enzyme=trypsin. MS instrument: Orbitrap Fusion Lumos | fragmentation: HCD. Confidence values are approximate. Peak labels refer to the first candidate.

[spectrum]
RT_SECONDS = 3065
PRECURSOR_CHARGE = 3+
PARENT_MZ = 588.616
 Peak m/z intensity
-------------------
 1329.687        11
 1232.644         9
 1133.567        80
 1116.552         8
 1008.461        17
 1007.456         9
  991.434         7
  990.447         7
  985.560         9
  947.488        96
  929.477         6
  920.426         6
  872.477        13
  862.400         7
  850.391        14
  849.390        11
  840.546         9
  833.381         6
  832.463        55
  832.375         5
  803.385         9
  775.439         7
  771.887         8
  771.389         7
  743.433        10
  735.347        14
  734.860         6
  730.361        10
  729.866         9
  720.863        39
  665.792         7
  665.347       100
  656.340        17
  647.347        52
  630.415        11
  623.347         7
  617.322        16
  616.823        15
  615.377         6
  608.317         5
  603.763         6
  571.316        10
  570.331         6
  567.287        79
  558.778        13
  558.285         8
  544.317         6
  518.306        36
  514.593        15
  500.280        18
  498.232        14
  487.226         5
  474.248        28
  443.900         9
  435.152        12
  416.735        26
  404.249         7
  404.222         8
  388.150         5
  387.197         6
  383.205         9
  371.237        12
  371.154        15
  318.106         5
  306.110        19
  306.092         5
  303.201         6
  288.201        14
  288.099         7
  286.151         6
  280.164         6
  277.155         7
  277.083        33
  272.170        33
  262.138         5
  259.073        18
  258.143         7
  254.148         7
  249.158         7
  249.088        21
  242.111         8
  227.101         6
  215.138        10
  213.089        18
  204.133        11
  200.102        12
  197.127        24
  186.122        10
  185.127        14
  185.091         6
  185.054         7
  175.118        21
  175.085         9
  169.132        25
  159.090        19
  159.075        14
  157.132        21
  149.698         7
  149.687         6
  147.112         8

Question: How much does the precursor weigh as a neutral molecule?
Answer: Subtract 1.00728 from the m/z and multiply the result by 3: 1762.826 Da.

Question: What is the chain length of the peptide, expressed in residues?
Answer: A total of 15 residues.

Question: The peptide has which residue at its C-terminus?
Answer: Arginine (R).

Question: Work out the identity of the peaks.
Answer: 159.075 b2 | 159.090 imm W | 169.132 int. PV-CO | 175.118 y1 | 186.122 y3²⁺ | 197.127 int. PV | 227.101 int. EP | 242.111 b3-CH4SO | 249.088 int. M(+15.99)E-CO | 258.143 int. KE | 259.073 int. M(+15.99)E-H2O | 272.170 y2 | 277.083 int. M(+15.99)E | 286.151 int. VW | 288.099 b3-H2O | 306.110 b3 | 371.154 b4-CH4SO | 371.237 y3 | 383.205 int. PVW | 416.735 y7²⁺ | 435.152 b4 | 474.248 y8²⁺ | 487.226 int. WN(+0.98)GK | 498.232 int. PVWN(+0.98) | 518.306 y4 | 558.285 y9-H2O²⁺ | 558.778 y9-NH3²⁺ | 567.287 y9²⁺ | 616.823 y10²⁺ | 617.322 y10²⁺+i | 647.347 y5 | 656.340 y11-H2O²⁺ | 665.347 y11²⁺ | 720.863 y12-H2O²⁺ | 729.866 y12²⁺ | 771.389 y13-CH4SO²⁺ | 771.887 y13-CH4SO²⁺+i | 775.439 y6 | 803.385 y13²⁺ | 832.463 y7 | 929.477 y8-H2O | 947.488 y8 | 1133.567 y9 | 1232.644 y10 | 1329.687 y11

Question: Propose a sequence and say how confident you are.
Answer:
1. SAM(+15.99)EPVWN(+0.98)GKEFVPR | 0.99